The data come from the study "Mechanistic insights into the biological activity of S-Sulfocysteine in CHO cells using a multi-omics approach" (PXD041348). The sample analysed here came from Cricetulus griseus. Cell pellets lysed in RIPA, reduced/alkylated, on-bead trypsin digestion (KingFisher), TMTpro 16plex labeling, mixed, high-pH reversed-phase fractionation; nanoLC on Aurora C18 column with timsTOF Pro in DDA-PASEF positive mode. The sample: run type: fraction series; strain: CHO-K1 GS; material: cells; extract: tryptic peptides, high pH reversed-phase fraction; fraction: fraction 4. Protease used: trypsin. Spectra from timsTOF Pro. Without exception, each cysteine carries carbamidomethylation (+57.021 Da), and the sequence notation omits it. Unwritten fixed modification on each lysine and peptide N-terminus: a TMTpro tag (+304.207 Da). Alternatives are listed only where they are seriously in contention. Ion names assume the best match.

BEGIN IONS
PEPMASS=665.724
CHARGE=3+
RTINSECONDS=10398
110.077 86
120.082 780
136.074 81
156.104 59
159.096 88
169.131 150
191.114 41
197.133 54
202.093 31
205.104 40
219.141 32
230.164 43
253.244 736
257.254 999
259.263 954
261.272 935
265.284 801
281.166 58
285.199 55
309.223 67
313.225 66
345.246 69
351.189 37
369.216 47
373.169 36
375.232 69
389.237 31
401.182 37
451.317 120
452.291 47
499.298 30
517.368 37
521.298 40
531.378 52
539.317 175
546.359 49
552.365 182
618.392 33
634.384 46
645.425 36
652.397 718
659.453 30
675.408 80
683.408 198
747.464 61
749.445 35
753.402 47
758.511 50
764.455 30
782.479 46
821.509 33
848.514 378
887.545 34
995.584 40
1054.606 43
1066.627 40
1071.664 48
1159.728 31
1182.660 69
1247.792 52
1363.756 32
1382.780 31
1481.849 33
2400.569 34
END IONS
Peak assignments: 120.08 (immonium F); 451.32 (y1); 452.29 (b1); 521.30 (b2-H2O); 539.32 (b2); 552.37 (y2); 634.38 (b3-H2O); 652.40 (b3); 683.41 (y3); 749.45 (b4); 764.46 (y4-H2O); 782.48 (y4); 848.51 (b5); 995.58 (b6); 1066.63 (b7)
Likeliest peptide: FSLPVFAFVMTK [99%]
Modifications: only the fixed ones | Bonds covered: 11 of 11 | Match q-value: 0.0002 | Source protein: eEF1A lysine and N-terminal methyltransferase (Mettl13, G3GZJ7) | Protein positions: 200-211